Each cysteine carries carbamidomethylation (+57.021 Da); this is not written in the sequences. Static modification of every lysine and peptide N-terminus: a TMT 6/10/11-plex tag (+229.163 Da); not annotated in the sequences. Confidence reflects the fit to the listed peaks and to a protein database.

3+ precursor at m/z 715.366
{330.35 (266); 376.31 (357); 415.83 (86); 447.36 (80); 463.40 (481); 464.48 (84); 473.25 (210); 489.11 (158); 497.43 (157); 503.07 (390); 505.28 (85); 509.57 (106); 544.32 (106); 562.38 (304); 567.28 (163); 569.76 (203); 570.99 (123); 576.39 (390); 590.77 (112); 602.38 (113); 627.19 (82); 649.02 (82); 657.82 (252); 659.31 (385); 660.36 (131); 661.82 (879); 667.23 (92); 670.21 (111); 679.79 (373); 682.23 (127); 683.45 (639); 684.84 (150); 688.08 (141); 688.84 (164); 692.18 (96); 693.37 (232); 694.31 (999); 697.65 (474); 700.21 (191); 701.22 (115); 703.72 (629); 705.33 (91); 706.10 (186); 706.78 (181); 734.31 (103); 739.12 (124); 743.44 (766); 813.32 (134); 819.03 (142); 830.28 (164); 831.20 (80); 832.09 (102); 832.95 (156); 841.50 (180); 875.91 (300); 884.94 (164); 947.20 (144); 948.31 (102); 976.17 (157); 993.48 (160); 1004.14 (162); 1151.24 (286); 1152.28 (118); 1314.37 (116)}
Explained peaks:
743.44,b11^2
463.40,y2
503.07,b7^2
576.39,b8^2
659.31,y4
376.31,y1
562.38,y3
330.35,y4^2 or a1
657.82,b9^2
841.50,b13^2 or y13-H2O^2
884.94,b14^2 or y14-H2O^2
567.28,b8-H2O^2
993.48,y7
497.43,y7^2
660.36,y4 iso1
544.32,b3
415.83,y6^2
464.48,y2 iso1
649.02,b9-H2O^2
Candidates, best first:
1) QSVCDQGFYNGPVSK (confidence 0.99)
PTMs: only the fixed ones; Matched intensity: 34%; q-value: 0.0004; Source protein: Very long chain fatty acid elongase 6 (ELOVL6, Q9H5J4); Location: 96-110; Measured neutral mass: 2143.076 Da; Order not fixed by the main ion series: Q1-V3, C4-G7, N10-G11

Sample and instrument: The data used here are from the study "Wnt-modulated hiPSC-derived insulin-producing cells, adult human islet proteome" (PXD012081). This sample is of Homo sapiens origin. The digestion used trypsin. Instrument and fragmentation method: Orbitrap Fusion, CID. The fragment scans are low resolution (about ±0.5 m/z).